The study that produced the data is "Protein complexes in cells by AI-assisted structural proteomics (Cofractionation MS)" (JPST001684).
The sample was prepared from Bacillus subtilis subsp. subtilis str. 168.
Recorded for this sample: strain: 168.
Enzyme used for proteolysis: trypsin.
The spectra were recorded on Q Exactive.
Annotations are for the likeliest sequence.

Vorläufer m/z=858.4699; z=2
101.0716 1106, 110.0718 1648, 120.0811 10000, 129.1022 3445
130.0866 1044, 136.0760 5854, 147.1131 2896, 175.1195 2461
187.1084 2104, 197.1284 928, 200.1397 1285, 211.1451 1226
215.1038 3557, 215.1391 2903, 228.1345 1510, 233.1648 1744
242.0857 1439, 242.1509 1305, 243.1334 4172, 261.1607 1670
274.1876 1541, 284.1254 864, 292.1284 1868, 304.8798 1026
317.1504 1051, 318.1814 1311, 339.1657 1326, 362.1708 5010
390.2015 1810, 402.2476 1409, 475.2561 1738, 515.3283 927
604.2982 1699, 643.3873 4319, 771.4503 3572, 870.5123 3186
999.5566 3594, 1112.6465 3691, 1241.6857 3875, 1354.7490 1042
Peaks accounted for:
120.0811	imm. F
362.1708	b3
643.3873	y6
243.1334	int LE
1241.6857	y11
1112.6465	y10
999.5566	y9
771.4503	y7
215.1038	b2
870.5123	y8
215.1391	int LE-CO
175.1195	y1
187.1084	a2
390.2015	int FLE
233.1648	int FL-CO
475.2561	b4
604.2982	b5
261.1607	int FL
274.1876	y2
228.1345	int VQ
402.2476	y3
242.1509	int LQ
200.1397	int VQ-CO
101.0716	imm. Q
1354.7490	y12
515.3283	y4
Top candidate: DVFLEIEVQGALQVR (0.99)
Formula: C77H126N20O24
Theoretical neutral mass: 1714.9254 Da
Intensity explained: 73%
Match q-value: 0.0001
From protein: Guanylate kinase (gmk, O34328)
Residues: 98-112
Precursor neutral mass: 1714.925 Da